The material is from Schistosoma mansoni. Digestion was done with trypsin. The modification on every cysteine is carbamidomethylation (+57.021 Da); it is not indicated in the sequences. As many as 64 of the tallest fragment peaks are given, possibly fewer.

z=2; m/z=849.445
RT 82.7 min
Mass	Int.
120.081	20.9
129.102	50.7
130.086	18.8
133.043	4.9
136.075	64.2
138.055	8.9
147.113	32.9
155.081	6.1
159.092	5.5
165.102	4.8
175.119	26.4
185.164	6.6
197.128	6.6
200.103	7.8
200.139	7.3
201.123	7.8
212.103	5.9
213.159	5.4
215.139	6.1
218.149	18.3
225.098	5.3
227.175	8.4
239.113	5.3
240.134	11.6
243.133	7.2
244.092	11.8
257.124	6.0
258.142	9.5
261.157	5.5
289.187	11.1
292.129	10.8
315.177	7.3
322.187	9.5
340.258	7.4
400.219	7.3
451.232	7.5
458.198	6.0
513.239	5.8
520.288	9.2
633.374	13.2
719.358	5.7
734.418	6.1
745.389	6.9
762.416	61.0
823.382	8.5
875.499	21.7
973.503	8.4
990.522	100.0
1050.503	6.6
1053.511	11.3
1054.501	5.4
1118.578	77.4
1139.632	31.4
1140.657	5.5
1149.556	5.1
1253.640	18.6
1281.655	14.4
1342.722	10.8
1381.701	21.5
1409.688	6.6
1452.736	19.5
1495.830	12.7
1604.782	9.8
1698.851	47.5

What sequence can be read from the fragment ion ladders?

Taking the precursor at m/z 849.445 with its charge of 2+, we get a neutral mass of 1696.875 Da.

We read the y series from the C-terminus, starting from water plus a proton (19.018):
y1 147.113: +128.095 = K
y2 218.149: +71.036 = A
y3 289.187: +71.038 = A
y ion 823.382: +534.195 = a gap (residues unknown)
From the last y ion to the intact peptide (MH+): 874.50 = a gap (residues unknown)

Start at 1.007 (a proton) and follow the b series from the N-terminus:
b ion 520.288: +519.281 = a gap (residues unknown)
b ion 633.374: +113.086 = L/I
b ion 762.416: +129.042 = E
b ion 875.499: +113.083 = L/I
b ion 990.522: +115.023 = D
b ion 1118.578: +128.056 = Q
b ion 1281.655: +163.077 = Y

Joining the ladders at b 1281.655 and y 289.187: 128.05 = Q

These steps get as far as {519.281}LELDQYQAAK, leaving the gaps open. I and L are not distinguished.

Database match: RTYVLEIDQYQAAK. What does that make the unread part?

519.281 Da is RTYV, whose residues add up to 519.281.
Whole peptide: calculated 1696.878 Da, measured 1696.875.

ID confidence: almost certain
Labelled peaks: 129.10 -> y1-H2O, 130.09 -> y1-NH3, 136.08 -> imm(Y), 147.11 -> y1, 185.16 -> int(VL-CO), 200.10 -> int(QA), 200.14 -> y2-H2O, 201.12 -> y2-NH3, 213.16 -> int(VL), 215.14 -> int(LE-CO), 218.15 -> y2, 243.13 -> int(LE), 244.09 -> int(DQ), 289.19 -> y3, 292.13 -> int(QY), 400.22 -> y4-NH3, 520.29 -> b4, 633.37 -> b5, 734.42 -> a6, 745.39 -> b6-NH3, 762.42 -> b6, 823.38 -> y7, 875.50 -> b7, 973.50 -> b8-NH3, 990.52 -> b8, 1118.58 -> b9, 1281.66 -> b10, 1409.69 -> b11